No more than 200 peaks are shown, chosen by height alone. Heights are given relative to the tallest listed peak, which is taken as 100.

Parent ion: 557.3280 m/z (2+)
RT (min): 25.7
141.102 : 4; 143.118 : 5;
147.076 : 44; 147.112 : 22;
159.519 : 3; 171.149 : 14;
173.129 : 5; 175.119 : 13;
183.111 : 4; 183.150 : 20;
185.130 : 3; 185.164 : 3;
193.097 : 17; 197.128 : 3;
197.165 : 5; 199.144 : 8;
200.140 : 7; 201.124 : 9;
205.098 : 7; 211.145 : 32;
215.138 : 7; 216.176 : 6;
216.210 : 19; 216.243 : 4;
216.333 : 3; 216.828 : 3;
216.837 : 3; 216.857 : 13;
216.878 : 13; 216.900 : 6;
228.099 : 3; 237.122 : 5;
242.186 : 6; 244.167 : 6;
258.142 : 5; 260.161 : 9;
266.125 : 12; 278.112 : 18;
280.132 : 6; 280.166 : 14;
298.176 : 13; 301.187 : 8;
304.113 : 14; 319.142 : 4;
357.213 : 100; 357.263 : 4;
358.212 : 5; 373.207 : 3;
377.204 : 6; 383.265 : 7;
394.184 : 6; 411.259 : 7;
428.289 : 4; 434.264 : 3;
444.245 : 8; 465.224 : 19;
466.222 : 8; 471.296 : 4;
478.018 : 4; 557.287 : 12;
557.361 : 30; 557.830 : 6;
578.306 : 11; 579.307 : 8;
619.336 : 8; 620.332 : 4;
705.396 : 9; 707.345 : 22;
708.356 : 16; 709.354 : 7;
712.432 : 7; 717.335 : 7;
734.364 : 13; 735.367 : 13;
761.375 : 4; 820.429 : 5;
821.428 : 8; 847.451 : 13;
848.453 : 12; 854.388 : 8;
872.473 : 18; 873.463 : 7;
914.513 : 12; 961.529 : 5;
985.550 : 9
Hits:
1. KLC[+57.0215]GAILGGPK | 90%
Calculated monoisotopic mass: 1112.6376 Da; Error: +3.5 ppm; Bond coverage: 7 of 10; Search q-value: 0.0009; Source protein: Cathepsin B (CTSB, P07688); Protein positions: 57-67; Species: Bos taurus; Precursor neutral mass: 1112.641 Da; Order not fixed by the main ion series: G4-I6, L7-G8
Interpreted peaks:
147.112 y1
872.473 y9
985.550 y10
301.187 y3
712.432 y8
244.167 y2
242.186 b2
471.296 y5
Likely interfering peptide: HQQALEILDNKTEK (3+, m/z 556.30): b2 266.125, y3 377.204, b3 394.184, b4 465.224, b5 578.306, b6 707.345, y6 734.364, b7 820.429, y7 847.451

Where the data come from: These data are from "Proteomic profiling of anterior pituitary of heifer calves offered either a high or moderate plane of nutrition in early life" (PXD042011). The biological source of the sample is Bos taurus. Conditions of this sample: material: anterior pituitary; time: 21 weeks of age. Proteins were proteolysed with trypsin. MS2 spectra: HCD, acquired on Q Exactive HF.